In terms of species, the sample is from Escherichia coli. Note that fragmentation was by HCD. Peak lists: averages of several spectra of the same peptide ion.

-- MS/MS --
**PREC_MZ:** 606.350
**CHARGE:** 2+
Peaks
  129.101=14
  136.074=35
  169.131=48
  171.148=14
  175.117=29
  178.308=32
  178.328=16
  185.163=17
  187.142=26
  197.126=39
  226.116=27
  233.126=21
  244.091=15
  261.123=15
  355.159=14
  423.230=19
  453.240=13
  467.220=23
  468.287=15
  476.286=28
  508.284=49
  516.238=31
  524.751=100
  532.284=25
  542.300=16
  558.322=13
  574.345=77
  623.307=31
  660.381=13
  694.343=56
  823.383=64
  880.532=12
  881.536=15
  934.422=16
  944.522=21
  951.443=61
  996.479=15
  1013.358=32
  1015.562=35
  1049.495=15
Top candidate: PVAGGAVKPLM[Oxidation]R (confidence 99%)
PTMs: oxidation on M11 | Explained intensity: 35% | Source protein: Pyrimidine-specific ribonucleoside hydrolase RihA (rihA, P41409) | Stretches of unproven order: P1-V2, G4-A6, P9-M11
Peaks accounted for: precursor-CH4SO 2+ 574.345, y10 2+ 508.284, a2 169.131, b2 197.126, y10 1015.562, y1 175.117, y10-CH4SO 2+ 476.286, y4 532.284, y9 944.522, y4-CH4SO 468.287, b6 453.240, y5 660.381, y9-CH4SO 880.532